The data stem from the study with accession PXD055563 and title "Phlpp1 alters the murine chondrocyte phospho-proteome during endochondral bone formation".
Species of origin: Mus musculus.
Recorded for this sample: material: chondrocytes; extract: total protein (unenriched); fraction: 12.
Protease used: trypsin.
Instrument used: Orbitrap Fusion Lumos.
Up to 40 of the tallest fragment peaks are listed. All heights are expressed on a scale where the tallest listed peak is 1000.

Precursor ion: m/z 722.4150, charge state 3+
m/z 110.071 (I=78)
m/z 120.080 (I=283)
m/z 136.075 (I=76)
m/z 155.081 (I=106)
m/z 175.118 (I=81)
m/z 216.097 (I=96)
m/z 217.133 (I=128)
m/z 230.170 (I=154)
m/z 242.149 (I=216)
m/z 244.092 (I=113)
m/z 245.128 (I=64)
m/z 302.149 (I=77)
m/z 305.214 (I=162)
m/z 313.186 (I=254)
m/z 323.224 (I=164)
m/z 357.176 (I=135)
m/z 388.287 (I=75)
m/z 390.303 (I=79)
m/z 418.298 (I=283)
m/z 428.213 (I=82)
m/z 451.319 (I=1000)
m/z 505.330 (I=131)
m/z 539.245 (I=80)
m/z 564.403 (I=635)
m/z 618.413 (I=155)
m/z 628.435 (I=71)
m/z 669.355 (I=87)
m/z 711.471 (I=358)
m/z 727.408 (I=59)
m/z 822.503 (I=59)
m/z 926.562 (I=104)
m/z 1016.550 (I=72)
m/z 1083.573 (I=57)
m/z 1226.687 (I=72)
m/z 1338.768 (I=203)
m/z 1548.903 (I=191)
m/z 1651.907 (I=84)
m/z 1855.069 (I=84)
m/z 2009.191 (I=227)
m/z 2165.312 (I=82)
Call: IQAINEIGVGPFSQFIK[TMTpro]
P(correct): 90%
PTMs: a TMTpro tag on K17; Molecular formula: C95[13C]7H162N22[15N]2O27; Monoisotopic mass: 2164.2217 Da; Precursor error: +0.7 ppm; Cleavages seen: 7 of 16; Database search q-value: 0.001; From protein: Fibronectin type III domain-containing protein 3B (Fndc3b, Q6NWW9); Position in protein: 938-954; Organism: Mus musculus; Neutral mass: 2164.223 Da; Stretches of unproven order: I1-Q2, I4-E6, I7-F12, S13-Q14
Annotation: imm. F (120.080), int. GP (155.081), int. SQ (216.097), int. PF-CO (217.133), b2 (242.149), int. NE (244.092), int. PF (245.128), int. GPF (302.149), tag ion (305.214), b3 (313.186), int. INE (357.176), int. AINE (428.213), y1 (451.319), y2 (564.403), b6 (669.355), y3 (711.471), y4-NH3 (822.503), y5 (926.562)